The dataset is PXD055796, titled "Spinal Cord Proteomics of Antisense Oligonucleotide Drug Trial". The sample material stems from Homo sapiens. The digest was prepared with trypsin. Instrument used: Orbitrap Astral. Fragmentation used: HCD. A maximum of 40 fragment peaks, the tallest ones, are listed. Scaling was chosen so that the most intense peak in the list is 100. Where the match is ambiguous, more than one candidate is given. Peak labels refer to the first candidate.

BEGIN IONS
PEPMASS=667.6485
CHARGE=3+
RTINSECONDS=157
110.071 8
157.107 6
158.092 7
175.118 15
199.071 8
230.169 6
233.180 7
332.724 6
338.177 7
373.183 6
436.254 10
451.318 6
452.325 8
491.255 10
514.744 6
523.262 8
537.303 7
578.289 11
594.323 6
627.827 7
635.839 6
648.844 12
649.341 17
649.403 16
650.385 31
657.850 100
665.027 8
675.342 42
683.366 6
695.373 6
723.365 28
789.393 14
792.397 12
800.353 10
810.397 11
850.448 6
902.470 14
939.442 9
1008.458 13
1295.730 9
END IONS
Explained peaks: 157.107 [y1-H2O] | 158.092 [y1-NH3] | 175.118 [y1] | 338.177 [y6++] | 373.183 [y3-NH3] | 436.254 [b1] | 491.255 [y4] | 537.303 [b2] | 578.289 [y5] | 594.323 [b3] | 675.342 [y6] | 695.373 [a4] | 723.365 [b4] | 789.393 [y7] | 792.397 [b5-H2O] | 810.397 [b5] | 902.470 [y8] | 939.442 [b6]
Proposed sequence: [+304.2071]-MTGESEC[+57.0215]LNPSTQSR, 99%
Elemental formula: C73[13C]7H134N22[15N]2O31S2; Monoisotopic mass: 1999.9264 Da; Explained intensity: 42%; From protein: STE20-like serine/threonine-protein kinase (SLK, Q9H2G2); Residues: 1206-1220; Measured neutral mass: 1999.924 Da; Order not fixed by the main ion series: T12-S14